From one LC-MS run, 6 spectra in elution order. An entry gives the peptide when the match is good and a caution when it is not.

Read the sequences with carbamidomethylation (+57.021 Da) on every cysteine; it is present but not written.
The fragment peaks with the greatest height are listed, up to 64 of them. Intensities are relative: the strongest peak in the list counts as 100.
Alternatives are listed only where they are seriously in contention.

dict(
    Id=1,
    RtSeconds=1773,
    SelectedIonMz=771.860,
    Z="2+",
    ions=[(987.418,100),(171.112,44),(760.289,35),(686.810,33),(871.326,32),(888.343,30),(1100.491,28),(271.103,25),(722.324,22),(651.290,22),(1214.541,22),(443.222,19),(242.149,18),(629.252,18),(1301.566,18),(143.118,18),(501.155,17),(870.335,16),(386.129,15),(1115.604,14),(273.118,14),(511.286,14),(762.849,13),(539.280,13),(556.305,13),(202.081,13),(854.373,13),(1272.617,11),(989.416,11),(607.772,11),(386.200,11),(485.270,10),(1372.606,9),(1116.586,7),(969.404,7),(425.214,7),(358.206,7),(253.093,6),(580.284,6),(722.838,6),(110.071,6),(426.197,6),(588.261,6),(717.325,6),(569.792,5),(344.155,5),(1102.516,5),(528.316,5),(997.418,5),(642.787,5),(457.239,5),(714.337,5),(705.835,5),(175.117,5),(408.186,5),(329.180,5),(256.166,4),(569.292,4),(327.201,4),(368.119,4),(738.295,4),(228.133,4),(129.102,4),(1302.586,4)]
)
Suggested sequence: VAASNIVQMKDDHD
Probability correct: 0.99
Marked peaks:
mz,ion
110.071,Imm-H
143.118,a2
171.112,b2
202.081,int(SN)
228.133,int(NI)
242.149,b3
253.093,y2-18
271.103,y2
273.118,int(ASN)
327.201,int(NIV)
329.180,b4
344.155,int(AASN)
368.119,y3-18
386.129,y3
386.200,int(ASNI)
425.214,b5-18
426.197,b5-17
443.222,b5
501.155,y4
539.280,b6-17
556.305,b6
607.772,y10^2+
629.252,y5
651.290,y11^2+
686.810,y12^2+
722.324,y13^2+
760.289,y6
762.849,p-18^2+
870.335,y7-18
871.326,y7-17
888.343,y7
969.404,y8-18
987.418,y8
1100.491,y9
1214.541,y10
1272.617,b12
1301.566,y11
1372.606,y12

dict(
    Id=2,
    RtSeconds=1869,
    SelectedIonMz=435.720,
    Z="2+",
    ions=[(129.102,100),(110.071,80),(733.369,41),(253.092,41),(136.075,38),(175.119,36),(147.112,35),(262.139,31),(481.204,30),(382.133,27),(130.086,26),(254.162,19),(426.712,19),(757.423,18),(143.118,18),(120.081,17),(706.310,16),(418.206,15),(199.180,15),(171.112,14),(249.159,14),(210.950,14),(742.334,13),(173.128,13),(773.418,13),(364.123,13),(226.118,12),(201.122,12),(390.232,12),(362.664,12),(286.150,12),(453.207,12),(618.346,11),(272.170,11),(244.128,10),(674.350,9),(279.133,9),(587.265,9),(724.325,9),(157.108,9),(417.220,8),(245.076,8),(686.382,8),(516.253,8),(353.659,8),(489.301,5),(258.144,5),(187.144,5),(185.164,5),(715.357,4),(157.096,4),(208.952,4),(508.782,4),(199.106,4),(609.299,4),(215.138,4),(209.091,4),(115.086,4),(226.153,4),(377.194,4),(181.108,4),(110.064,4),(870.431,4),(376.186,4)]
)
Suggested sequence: HDEVKDK
Probability correct: 0.99
Marked peaks:
mz,ion
110.071,Imm-H
129.102,y1-18
130.086,y1-17
147.112,y1
244.128,y2-18
245.076,int(DE)
253.092,b2
262.139,y2
353.659,b6-18^2+
362.664,b6^2+
364.123,b3-18
382.133,b3
390.232,y3
426.712,p-18^2+
453.207,a4
481.204,b4
489.301,y4
609.299,b5
618.346,y5
706.310,b6-18
715.357,y6-18
724.325,b6
733.369,y6
870.431,p

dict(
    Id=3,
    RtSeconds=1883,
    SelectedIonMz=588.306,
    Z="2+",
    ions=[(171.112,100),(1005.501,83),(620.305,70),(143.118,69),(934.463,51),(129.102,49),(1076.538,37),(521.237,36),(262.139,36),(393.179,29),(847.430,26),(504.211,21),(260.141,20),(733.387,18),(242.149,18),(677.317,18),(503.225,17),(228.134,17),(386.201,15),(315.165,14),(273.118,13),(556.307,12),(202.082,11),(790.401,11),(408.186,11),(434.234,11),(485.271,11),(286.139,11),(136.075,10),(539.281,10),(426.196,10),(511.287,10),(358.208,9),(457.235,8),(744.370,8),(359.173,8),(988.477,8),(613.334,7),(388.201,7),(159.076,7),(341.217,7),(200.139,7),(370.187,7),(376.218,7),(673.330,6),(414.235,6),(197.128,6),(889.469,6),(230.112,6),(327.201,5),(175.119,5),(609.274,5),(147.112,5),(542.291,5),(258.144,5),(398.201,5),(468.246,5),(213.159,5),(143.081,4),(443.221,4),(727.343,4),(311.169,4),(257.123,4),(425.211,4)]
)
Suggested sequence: VAASNIVQMKD
Probability correct: 0.99
Marked peaks:
mz,ion
143.081,int(AA)
143.118,a2
159.076,int(AS)
171.112,b2
200.139,int(NI-28)
202.082,int(SN)
213.159,int(IV)
228.134,int(NI)
230.112,int(AAS)
242.149,b3
260.141,int(MK)
262.139,y2
273.118,int(ASN)
311.169,b4-18
315.165,int(SNI)
327.201,int(NIV)
341.217,int(IVQ)
359.173,int(VQM)
386.201,int(ASNI)
388.201,int(QMK)
393.179,y3
414.235,int(SNIV)
425.211,b5-18
426.196,b5-17
443.221,b5
503.225,y4-18
504.211,y4-17
521.237,y4
539.281,b6-17
556.307,b6
620.305,y5
733.387,y6
847.430,y7
934.463,y8
988.477,y9-17
1005.501,y9
1076.538,y10

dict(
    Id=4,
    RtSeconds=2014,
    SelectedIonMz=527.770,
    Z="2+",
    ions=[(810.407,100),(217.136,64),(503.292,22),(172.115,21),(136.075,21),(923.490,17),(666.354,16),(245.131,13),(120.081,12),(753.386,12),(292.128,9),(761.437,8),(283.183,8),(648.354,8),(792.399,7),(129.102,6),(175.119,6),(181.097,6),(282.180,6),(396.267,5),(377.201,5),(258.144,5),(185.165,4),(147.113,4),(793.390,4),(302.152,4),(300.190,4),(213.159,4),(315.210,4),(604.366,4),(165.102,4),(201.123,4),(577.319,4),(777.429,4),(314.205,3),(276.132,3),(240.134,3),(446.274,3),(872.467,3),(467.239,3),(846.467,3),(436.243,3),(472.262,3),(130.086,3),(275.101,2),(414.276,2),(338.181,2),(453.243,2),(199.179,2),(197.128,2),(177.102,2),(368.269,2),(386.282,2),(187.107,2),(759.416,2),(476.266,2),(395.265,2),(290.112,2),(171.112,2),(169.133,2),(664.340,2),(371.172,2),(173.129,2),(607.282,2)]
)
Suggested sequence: MLGSYGSLAR
Probability correct: 0.99
Marked peaks:
mz,ion
136.075,Imm-Y
171.112,int(LG)
173.129,int(SL-28)
175.119,y1
201.123,int(SL)
217.136,a2
240.134,int(LGS-18)
245.131,b2
258.144,int(LGS)
302.152,b3
371.172,b4-18
377.201,y7^2+
446.274,y4
453.243,y9-18^2+
503.292,y5
666.354,y6
753.386,y7
792.399,y8-18
810.407,y8
923.490,y9

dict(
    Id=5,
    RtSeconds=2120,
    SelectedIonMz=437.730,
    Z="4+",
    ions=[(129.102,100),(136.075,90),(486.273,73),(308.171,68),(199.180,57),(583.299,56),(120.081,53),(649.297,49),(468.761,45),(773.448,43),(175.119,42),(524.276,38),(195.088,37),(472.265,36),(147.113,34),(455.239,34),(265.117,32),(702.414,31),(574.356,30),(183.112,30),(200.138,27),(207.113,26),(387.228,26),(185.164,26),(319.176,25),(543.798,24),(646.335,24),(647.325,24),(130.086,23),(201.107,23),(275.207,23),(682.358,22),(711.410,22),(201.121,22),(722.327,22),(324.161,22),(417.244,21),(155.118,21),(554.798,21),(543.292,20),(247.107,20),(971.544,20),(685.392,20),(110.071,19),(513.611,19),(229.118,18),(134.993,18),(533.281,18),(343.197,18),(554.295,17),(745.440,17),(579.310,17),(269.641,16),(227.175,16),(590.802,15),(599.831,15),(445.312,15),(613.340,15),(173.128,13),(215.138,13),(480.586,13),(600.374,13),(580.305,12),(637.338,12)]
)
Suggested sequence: GHLFQVEYAQEAVKK picked at isotope +1
Probability correct: 0.65
Runners-up: GHLFQ[+0.9840]VEYAQEAVKK [0.25]
The 1 Da shift has two readings: isotope or deamidation.
Marked peaks for the leading candidate:
mz,ion
110.071,Imm-H
120.081,Imm-F
129.102,y1-18
130.086,y1-17
136.075,Imm-Y
147.113,y1
195.088,b2
201.121,int(VE-28)
229.118,int(VE)
275.207,y2
308.171,b3
343.197,y6-17^2+
387.228,y7^2+
445.312,y4
455.239,b4
468.761,y8^2+
480.586,y12^3+
524.276,y9-18^2+
533.281,y9^2+
574.356,y5
583.299,b5
682.358,b6
685.392,y6-17
702.414,y6
773.448,y7

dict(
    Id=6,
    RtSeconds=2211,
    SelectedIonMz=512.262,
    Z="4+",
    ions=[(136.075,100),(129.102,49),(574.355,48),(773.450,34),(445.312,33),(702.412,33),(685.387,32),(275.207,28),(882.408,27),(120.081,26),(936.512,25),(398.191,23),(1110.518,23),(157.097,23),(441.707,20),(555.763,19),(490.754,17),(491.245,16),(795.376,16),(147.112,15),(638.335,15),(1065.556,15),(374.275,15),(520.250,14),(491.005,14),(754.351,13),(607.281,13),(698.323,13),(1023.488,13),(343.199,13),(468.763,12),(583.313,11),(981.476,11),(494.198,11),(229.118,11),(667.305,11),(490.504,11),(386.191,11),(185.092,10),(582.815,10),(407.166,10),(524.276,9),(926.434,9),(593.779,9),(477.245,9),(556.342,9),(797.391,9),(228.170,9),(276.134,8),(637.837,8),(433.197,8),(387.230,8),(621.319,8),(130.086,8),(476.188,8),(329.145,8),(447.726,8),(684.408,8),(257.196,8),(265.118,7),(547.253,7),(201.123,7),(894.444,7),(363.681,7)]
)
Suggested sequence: SPDGHLFQVEYAQEAVKK
Probability correct: 0.95
Marked peaks:
mz,ion
120.081,Imm-F
129.102,y1-18
130.086,y1-17
136.075,Imm-Y
147.112,y1
157.097,a2
185.092,b2
201.123,int(VE-28)
228.170,int(VK)
229.118,int(VE)
257.196,y2-18
275.207,y2
276.134,int(FQ)
329.145,int(AQE)
343.199,y6-17^2+
374.275,y3
387.230,y7^2+
407.166,int(PDGH)
433.197,b8-17^2+
441.707,b8^2+
445.312,y4
468.763,y8^2+
476.188,b5-18
490.504,y17^4+
490.754,y17^4+ iso1
491.005,y17^4+ iso2
491.245,b9^2+
494.198,b5
520.250,int(PDGHL)
524.276,y9-18^2+
547.253,b10-17^2+
555.763,b10^2+
556.342,y5-18
574.355,y5
582.815,y10^2+
583.313,y10^2+ iso1
607.281,b6
621.319,y16^3+
637.837,y11-18^2+
638.335,y11-17^2+
684.408,y6-18
685.387,y6-17
702.412,y6
754.351,b7
773.450,y7
882.408,b8
936.512,y8
981.476,b9
1065.556,y9
1110.518,b10

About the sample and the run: The material is from Homo sapiens. Fragmentation by HCD.